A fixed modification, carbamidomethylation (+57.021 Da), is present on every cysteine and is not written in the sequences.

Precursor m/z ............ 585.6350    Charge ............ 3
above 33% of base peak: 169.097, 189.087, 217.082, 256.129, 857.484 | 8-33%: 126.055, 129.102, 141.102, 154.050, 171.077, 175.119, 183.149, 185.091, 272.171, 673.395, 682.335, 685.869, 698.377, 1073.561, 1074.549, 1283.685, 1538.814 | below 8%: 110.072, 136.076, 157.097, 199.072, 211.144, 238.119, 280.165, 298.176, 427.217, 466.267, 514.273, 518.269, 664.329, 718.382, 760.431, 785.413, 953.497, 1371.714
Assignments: y1 +R = 175.12, y6 = 673.40, y7 +S = 760.43, y8 +P = 857.48, y10 +SE = 1073.56, y12 +PI = 1283.69, y13++ +S = 685.87, y15 +PA = 1538.81, b2 +SE = 217.08, b7 = 682.34, b2-H2O = 199.07, b7-H2O = 664.33, a2 = 189.09, int(PA-CO) = 141.10, int(SP-CO) = 157.10, int(PA) = 169.10, int(PI-CO) = 183.15, int(SP) = 185.09, int(PI) = 211.14, int(PAS-H2O) = 238.12, int(PAS) = 256.13, int(SPI-H2O) = 280.17, int(SPI) = 298.18, int(PISE) = 427.22, int(PASPI) = 466.27
Best candidate: SEPASPISEPSSPSKVR (prob. 99%)
Calculated monoisotopic mass: 1753.8846 Da
Error: -0.8 ppm
Share of listed intensity explained: 78%
Bonds covered: 8 of 16
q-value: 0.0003
Protein's organism: Brachypodium distachyon
Residues whose order the peaks leave open: S1-E2, P3-A4, P6-I7, S8-E9, S12-V16

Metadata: This one is from Brachypodium distachyon. Sample conditions: material: leaf; health: healthy; extract: co-immunoprecipitation eluate, in-gel trypsin digest. The digestion used trypsin. Analysis was carried out on Q Exactive HF. The software merged each recognised isotope cluster into one peak at charge 1.